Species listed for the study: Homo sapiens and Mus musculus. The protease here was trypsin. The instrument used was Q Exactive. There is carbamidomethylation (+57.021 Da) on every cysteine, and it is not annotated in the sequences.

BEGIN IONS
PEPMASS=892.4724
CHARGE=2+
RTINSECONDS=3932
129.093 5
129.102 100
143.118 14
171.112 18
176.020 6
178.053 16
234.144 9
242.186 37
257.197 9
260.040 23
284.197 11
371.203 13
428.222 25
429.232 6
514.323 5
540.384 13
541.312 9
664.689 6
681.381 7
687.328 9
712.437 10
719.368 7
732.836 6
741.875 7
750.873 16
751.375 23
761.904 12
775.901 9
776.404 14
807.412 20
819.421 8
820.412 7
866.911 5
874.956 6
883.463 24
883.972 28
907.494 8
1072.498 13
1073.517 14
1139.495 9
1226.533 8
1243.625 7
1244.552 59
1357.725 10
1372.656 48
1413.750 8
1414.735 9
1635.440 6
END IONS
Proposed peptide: GILKKGDECELLGHSK (very strong)
PTMs: only the fixed ones
Formula: C76H130N22O25S
Theoretical neutral mass: 1782.9298 Da
Matched intensity: 75%
Backbone bonds with an ion: 10 of 15
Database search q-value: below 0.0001
Organism: Homo sapiens
Observed mass: 1782.930 Da
Identified fragments:
234.14	y2 +SK
371.20	y3 +H
428.22	y4 +G
541.31	y5 +L
1072.50	y9
1244.55	y11 +GD
1372.66	y12 +K
750.87	y13(2+) +K
807.41	y14(2+) +L
171.11	b2 +GI
284.20	b3 +L
540.38	b5 +KK
712.44	b7 +GD
1243.63	b11
1413.75	b13 +LG
775.90	b14(2+) +H
819.42	b15(2+) +S
129.10	y1-H2O
1226.53	y11-H2O
741.88	y13-H2O(2+)
143.12	a2
883.46	p-H2O(2+)
883.97	p-NH3(2+)
242.19	int. LK
257.20	int. KK
751.38	y13(2+) 13C
776.40	b14(2+) 13C